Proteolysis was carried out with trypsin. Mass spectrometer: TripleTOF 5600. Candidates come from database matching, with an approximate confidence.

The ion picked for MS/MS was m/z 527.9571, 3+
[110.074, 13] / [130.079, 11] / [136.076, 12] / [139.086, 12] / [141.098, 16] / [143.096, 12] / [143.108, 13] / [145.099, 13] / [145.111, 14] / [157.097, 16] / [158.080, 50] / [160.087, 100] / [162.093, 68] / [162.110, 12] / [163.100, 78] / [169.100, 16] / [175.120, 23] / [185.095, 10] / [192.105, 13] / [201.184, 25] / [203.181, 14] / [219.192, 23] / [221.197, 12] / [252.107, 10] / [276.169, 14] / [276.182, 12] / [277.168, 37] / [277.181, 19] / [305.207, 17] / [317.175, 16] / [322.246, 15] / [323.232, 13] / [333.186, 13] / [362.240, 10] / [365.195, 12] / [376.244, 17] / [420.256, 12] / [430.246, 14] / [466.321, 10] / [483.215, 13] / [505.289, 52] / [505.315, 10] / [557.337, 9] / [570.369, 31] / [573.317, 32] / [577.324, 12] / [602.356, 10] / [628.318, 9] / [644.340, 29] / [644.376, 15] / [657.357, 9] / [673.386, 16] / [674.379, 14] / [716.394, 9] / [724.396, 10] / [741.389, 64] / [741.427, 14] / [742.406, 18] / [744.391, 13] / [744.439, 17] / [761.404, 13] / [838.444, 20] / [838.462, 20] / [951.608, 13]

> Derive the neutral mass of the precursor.
It comes to 1580.849 Da, via (m/z − 1.00728) × 3.

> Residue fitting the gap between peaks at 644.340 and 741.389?
The spacing comes out at 97.049. That corresponds to proline (P), residue mass 97.053.

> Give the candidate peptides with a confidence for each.
[+304.2054]-AEPAAPPAGGGLGGR
Est. probability: 99%

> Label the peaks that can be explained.
175.120,y1
376.244,b1
505.289,b2
573.317,y7
602.356,b3
644.340,y8
673.386,b4
741.389,y9
838.462,y10